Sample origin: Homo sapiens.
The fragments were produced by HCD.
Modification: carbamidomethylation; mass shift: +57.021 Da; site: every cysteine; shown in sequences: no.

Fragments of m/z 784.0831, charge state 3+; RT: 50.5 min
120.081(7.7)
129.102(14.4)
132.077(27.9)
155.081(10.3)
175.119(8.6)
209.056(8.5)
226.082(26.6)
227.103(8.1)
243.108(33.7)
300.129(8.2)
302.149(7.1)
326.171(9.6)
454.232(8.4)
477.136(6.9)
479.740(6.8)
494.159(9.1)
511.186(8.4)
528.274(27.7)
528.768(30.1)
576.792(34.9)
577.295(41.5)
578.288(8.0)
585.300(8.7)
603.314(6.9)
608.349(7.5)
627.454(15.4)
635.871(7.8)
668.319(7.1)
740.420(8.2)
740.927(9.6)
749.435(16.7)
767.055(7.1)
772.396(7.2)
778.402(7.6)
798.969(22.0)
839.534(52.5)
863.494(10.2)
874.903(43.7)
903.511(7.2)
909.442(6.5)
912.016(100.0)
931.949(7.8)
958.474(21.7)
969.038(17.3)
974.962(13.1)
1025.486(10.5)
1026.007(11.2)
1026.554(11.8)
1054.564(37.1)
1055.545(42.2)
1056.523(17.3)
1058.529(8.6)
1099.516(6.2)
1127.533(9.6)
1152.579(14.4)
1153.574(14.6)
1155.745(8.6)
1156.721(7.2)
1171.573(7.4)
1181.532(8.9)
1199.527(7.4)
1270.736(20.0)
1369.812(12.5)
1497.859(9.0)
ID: NQGNNPEVQVDTSKPDILILR
Chance of being right: 0.99
Formula: C100H168N30O35
Calculated monoisotopic mass: 2349.2288 Da
Precursor error: -0.6 ppm
Explained intensity: 44%
Backbone bonds with an ion: 12 of 20
From protein: Glypican-4 (GPC4, O75487)
Organism: Homo sapiens
Observed mass: 2349.227 Da
Peak annotations:
120.081(7.7) (?)
129.102(14.4) (?)
132.077(27.9) (?)
155.081(10.3) (?)
175.119(8.6) (y1)
209.056(8.5) (?)
226.082(26.6) (b2-NH3)
227.103(8.1) (internal PE)
243.108(33.7) (b2)
300.129(8.2) (b3)
302.149(7.1) (?)
326.171(9.6) (internal PEV)
454.232(8.4) (internal PEVQ)
477.136(6.9) (?)
479.740(6.8) (?)
494.159(9.1) (?)
511.186(8.4) (b5-NH3)
528.274(27.7) (?)
528.768(30.1) (?)
576.792(34.9) (?)
577.295(41.5) (?)
578.288(8.0) (?)
585.300(8.7) (?)
603.314(6.9) (?)
608.349(7.5) (?)
627.454(15.4) (y5)
635.871(7.8) (y11(2+))
668.319(7.1) (?)
740.420(8.2) (?)
740.927(9.6) (y13-NH3(2+))
749.435(16.7) (y13(2+))
767.055(7.1) (?)
772.396(7.2) (?)
778.402(7.6) (parent-NH3(3+))
798.969(22.0) (y14(2+))
839.534(52.5) (y7)
863.494(10.2) (y15(2+))
874.903(43.7) (?)
903.511(7.2) (y16-NH3(2+))
909.442(6.5) (?)
912.016(100.0) (y16(2+))
931.949(7.8) (?)
958.474(21.7) (?)
969.038(17.3) (y17(2+))
974.962(13.1) (?)
1025.486(10.5) (?)
1026.007(11.2) (?)
1026.554(11.8) (?)
1054.564(37.1) (y19(2+))
1055.545(42.2) (?)
1056.523(17.3) (?)
1058.529(8.6) (?)
1099.516(6.2) (?)
1127.533(9.6) (?)
1152.579(14.4) (?)
1153.574(14.6) (?)
1155.745(8.6) (?)
1156.721(7.2) (?)
1171.573(7.4) (?)
1181.532(8.9) (?)
1199.527(7.4) (?)
1270.736(20.0) (y11)
1369.812(12.5) (y12)
1497.859(9.0) (y13)